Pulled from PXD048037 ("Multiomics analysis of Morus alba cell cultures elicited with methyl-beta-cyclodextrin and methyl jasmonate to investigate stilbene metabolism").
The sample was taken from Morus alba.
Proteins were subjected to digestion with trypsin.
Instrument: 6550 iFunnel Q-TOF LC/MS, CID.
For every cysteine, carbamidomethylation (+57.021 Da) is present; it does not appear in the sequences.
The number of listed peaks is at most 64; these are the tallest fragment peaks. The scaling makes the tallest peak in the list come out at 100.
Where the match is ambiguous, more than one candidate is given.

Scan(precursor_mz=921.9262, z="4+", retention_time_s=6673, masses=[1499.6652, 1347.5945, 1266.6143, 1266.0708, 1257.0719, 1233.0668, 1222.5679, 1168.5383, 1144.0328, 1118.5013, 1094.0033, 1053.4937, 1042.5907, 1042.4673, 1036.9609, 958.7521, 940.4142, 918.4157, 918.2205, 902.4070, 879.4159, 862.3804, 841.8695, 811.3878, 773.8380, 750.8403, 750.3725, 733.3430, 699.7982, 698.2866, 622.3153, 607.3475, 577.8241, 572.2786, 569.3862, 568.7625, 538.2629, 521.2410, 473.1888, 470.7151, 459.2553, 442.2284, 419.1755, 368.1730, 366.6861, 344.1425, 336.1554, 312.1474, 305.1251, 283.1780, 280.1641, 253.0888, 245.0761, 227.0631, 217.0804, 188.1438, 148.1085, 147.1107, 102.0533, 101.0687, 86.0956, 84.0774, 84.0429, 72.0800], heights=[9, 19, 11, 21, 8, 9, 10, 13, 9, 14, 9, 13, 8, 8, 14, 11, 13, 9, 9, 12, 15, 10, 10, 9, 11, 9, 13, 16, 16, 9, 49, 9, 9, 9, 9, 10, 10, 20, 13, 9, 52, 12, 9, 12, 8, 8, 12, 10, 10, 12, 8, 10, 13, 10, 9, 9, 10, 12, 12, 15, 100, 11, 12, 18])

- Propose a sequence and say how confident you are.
  TALHDCLETIDETLDELHEVQDDLEQYPNTK (prob. 99%)

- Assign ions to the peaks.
  147.1107 y1 | 459.2553 y4 | 622.3153 y5 | 750.3725 y6 | 879.4159 y7 | 1222.5679 y10 | 1036.9609 y17++ | 1144.0328 y19++ | 1266.0708 y21++ | 538.2629 b5 | 698.2866 b6 | 811.3878 b7 | 940.4142 b8 | 470.7151 b8++ | 521.2410 b9++ | 699.7982 b12++ | 1499.6652 b13 | 1118.5013 b19++ | 442.2284 y4-NH3 | 733.3430 y6-NH3 | 366.6861 y6-H2O++ | 862.3804 y7-NH3 | 1257.0719 y21-H2O++ | 568.7625 b10-H2O++ | 217.0804 internal DE-CO | 227.0631 internal DE-H2O | 245.0761 internal DE | 344.1425 internal DDL | 473.1888 internal DDLE | 72.0800 immonium V | 84.0429 immonium E-H2O | 86.0956 immonium L/I | 102.0533 immonium E

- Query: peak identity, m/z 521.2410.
  At m/z 521.2410: b9++, corresponding to the first 9 residues (TALHDCLET), charge 2+.

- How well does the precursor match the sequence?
  The error is -0.8 ppm, given a calculated m/z of 921.9269.

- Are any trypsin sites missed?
  The peptide contains none.